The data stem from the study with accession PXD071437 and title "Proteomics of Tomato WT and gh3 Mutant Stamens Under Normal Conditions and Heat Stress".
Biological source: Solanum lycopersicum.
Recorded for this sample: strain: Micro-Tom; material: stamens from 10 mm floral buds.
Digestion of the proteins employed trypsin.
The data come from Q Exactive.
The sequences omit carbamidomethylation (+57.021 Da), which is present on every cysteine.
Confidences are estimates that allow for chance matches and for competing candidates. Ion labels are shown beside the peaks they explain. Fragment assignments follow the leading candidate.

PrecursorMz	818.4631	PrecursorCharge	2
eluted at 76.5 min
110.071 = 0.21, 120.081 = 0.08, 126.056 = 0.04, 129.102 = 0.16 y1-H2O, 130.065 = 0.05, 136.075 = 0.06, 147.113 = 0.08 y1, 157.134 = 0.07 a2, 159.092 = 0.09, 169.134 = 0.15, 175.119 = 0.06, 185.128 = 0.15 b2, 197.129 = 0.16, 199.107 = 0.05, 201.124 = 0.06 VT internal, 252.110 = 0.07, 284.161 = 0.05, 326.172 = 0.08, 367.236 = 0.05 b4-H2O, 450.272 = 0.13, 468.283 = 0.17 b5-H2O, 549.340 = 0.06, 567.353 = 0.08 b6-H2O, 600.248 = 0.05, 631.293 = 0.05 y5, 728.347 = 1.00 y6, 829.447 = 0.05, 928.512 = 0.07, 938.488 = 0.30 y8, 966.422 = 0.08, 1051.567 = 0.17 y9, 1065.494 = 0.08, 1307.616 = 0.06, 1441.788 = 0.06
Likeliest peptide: AIVTTVIPIPPEEEK
P(correct): 90%
Calculated mass: 1634.9131 Da | Intensity explained: 57% | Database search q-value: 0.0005 | Species: Solanum lycopersicum | Residues whose order the peaks leave open: A1-I2, V3-V6, P8-I9, P11-E14